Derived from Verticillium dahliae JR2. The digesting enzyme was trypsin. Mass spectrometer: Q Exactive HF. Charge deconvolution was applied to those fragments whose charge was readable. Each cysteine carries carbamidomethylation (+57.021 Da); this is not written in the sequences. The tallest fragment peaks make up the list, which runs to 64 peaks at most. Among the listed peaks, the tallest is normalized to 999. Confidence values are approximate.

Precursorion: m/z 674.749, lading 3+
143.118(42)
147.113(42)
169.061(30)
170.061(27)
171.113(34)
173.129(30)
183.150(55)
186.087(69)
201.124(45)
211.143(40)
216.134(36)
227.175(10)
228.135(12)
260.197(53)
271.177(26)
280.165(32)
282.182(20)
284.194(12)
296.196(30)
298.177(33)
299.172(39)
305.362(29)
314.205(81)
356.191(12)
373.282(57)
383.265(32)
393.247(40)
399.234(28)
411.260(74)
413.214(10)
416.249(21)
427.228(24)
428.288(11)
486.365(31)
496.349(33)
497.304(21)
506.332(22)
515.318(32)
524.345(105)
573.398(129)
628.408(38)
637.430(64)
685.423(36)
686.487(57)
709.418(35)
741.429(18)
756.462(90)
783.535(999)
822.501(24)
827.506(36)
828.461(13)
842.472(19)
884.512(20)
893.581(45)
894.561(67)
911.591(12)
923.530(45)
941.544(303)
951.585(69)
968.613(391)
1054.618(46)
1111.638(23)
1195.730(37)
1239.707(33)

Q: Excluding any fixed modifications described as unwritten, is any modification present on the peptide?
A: No.

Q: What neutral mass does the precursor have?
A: With 1.00728 as the proton mass, (m/z − 1.00728) × 3 = 2021.225 Da.

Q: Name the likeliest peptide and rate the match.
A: SKVTVLGAAGGIGQPLSLLLK
Confidence: 99%

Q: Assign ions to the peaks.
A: 143.12 internal LG-CO | 147.11 y1 | 171.11 internal LG | 173.13 internal VT-CO | 183.15 internal PL-CO | 186.09 internal GQ | 201.12 internal VT | 211.14 internal PL | 216.13 b2 | 227.18 internal LL | 228.14 internal GGI | 260.20 y2 | 296.20 internal TVL-H2O | 298.18 b3-NH3 | 299.17 internal IGQ | 314.21 internal TVL | 356.19 internal GIGQ | 373.28 y3 | 383.27 y7-H2O++ | 411.26 internal PLSL | 416.25 b4 | 428.29 internal KVTV | 486.37 y4 | 497.30 b5-H2O | 515.32 b5 | 524.35 internal PLSLL | 573.40 y5 | 628.41 b6 | 637.43 internal PLSLLL | 685.42 b7 | 686.49 y6 | 756.46 b8 | 783.54 y7 | 827.51 b9 | 884.51 b10 | 893.58 y8-H2O | 894.56 y8-NH3 | 911.59 y8 | 923.53 b11-H2O | 941.54 b11 | 951.59 y9-NH3 | 968.61 y9 | 1054.62 b12 | 1111.64 b13 | 1195.73 y12 | 1239.71 b14

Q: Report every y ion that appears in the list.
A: y1, y2, y3, y4, y5, y6, y7, y8, y9 and y12.

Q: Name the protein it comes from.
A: Malate dehydrogenase (BJF96_g5591, A0A2J8CJ05), residues 19 to 39.

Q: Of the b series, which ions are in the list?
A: b2, b4, b5, b6, b7, b8, b9, b10, b11, b12, b13 and b14.

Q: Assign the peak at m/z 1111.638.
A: The peak at m/z 1111.638 is the ion b13, which here means the first 13 residues (SKVTVLGAAGGIG), charge 1+.